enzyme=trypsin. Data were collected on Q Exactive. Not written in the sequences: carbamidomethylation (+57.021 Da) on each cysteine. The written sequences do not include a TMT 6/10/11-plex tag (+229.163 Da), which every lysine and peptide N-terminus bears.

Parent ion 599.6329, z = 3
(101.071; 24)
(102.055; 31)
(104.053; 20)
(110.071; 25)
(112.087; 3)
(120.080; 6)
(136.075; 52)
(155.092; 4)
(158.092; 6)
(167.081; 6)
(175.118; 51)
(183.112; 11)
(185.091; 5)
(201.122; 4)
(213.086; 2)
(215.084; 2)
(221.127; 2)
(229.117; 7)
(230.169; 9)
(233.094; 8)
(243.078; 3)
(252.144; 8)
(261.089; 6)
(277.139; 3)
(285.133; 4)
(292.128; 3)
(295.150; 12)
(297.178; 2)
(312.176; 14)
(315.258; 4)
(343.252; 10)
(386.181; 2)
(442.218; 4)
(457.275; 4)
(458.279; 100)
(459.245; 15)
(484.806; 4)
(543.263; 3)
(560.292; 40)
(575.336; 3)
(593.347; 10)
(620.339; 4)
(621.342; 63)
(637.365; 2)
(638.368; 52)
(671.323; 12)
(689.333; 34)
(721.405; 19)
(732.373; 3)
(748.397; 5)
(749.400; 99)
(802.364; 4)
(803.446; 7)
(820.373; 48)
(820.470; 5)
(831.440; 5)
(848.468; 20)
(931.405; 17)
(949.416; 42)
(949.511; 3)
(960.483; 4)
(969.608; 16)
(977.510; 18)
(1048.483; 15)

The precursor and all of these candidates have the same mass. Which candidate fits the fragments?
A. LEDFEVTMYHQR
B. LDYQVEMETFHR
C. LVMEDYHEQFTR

B (LDYQVEMETFHR). Counting the matched b and y ions gives 2 for A, 14 for B and 2 for C.

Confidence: 99%
Matched peaks: Q immonium 101.071, E immonium 102.055, M immonium 104.053, H immonium 110.071, R-17 immonium 112.087, F immonium 120.080, Y immonium 136.075, y1-17 158.092, y1 175.118, int. VE-28 201.122, int. VE 229.117, intact tag 230.169, int. EM-28 233.094, int. EM-18 243.078, int. EM 261.089, int. FH 285.133, int. YQ 292.128, y2-17 295.150, y2 312.176, a1 315.258, b1 343.252, int. TFH 386.181, y3-17 442.218, b2 458.279, y3 459.245, y4-17 543.263, y4 560.292, a3 593.347, b3 621.342, y5-18 671.323, y5 689.333, a4 721.405, b4-17 732.373, b4 749.400, y6-18 802.364, y6 820.373, a5 820.470, b5-17 831.440, b5 848.468, y7-18 931.405, y7 949.416, a6 949.511, b6-17 960.483, b6 977.510, y8 1048.483